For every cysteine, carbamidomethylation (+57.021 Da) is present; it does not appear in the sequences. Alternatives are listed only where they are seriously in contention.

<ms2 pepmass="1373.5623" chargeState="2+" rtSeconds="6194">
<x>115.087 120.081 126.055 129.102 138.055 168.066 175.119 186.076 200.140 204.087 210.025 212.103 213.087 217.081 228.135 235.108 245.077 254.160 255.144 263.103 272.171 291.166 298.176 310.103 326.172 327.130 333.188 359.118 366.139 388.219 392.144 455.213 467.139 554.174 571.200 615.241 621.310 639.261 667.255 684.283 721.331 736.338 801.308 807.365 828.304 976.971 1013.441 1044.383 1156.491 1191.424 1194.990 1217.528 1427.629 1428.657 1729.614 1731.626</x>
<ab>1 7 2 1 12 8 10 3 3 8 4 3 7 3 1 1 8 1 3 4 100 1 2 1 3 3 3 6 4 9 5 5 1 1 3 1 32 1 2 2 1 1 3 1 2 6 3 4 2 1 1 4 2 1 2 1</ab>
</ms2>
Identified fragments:
175.12  y1
272.17  y2
621.31  y5
736.34  y6
1013.44  y8
1217.53  y10
245.08  b2
359.12  b3
571.20  b5
684.28  b6
1044.38  b9
254.16  y2-H2O
255.14  y2-NH3
554.17  b5-NH3
667.26  b6-NH3
217.08  a2
212.10  internal NP
213.09  internal PD
326.17  internal PDI
327.13  internal NPD
455.21  internal PDIE
615.24  internal PDIEC
120.08  Imm-F
Candidate: DENPDIECADCPIGFYNDPHDPR
Conf.: very strong
Mods: only the fixed ones | Monoisotopic mass: 2745.1071 Da | Intensity explained: 67% | Bond coverage: 11 of 22 | Protein: Laminin subunit gamma-2 (LAMC2, Q13753) | Residues: 435-457 | Precursor neutral mass: 2745.110 Da

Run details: Organism: Homo sapiens. Ion dissociation was performed by HCD.